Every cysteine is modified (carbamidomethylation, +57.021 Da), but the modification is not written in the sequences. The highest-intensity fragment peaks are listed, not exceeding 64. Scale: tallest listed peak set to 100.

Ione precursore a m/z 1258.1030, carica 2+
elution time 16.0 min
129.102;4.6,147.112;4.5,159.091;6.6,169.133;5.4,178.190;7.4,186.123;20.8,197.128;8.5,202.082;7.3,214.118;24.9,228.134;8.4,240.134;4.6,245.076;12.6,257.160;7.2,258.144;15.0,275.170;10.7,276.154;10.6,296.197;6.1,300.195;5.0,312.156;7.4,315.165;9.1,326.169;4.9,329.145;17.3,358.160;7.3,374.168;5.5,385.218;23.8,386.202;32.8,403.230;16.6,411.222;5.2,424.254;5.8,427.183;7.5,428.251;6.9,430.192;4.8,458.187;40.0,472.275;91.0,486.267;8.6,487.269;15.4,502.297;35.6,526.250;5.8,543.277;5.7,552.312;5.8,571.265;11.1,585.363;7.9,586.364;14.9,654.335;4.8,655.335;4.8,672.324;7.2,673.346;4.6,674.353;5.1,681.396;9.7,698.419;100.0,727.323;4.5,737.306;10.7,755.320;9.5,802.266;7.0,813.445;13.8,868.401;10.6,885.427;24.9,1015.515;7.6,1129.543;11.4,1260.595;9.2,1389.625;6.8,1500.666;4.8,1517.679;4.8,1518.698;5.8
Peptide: NVDEISNLIQEMNSDDPVVQQK
Confidence in the match: almost certain
Runners-up: none
PTMs: none
Monoisotopic mass: 2514.1908 Da
Mass error: +0.3 ppm
Backbone bonds with an ion: 16 of 21
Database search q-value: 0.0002
Order taken from the database: N1-V2, S6-L8, S14-D15, P17-V18
Fragment ions:
  698.419 y(6)
  458.187 b(4)
  502.297 y(4)
  386.202 y(3)-NH3
  214.118 b(2)
  885.427 b(8)
  385.218 y(3)-H2O
  186.123 a(2)
  329.145 b(3)
  403.230 y(3)
  258.144 y(2)-NH3
  813.445 y(7)
  245.076 int(DE)
  1129.543 y(10)
  571.265 b(5)
  275.170 y(2)
  868.401 b(8)-NH3
  681.396 y(6)-NH3
  755.320 b(7)-NH3
  1260.595 y(11)
  315.165 int(ISN)
  197.128 int(PV)
  228.134 int(NL)
  1015.515 y(9)
  427.183 int(DDPV)
  312.156 int(DPV)
  358.160 int(DEI)
  202.082 int(SN)
  257.160 y(2)-H2O
  428.251 int(ISNL)
  1389.625 y(12)
  296.197 int(PVV)
  552.312 int(PVVQQ)
  424.254 int(PVVQ)
  543.277 a(5)
  169.133 int(PV-CO)
  411.222 int(DPVV)
  1500.666 y(13)-NH3
  430.192 a(4)
  1517.679 y(13)
  129.102 y(1)-H2O
  147.112 y(1)

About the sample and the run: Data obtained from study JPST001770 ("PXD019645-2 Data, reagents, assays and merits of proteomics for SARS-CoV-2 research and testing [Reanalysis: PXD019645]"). The proteins had been digested by trypsin. Spectra from Orbitrap Fusion Lumos.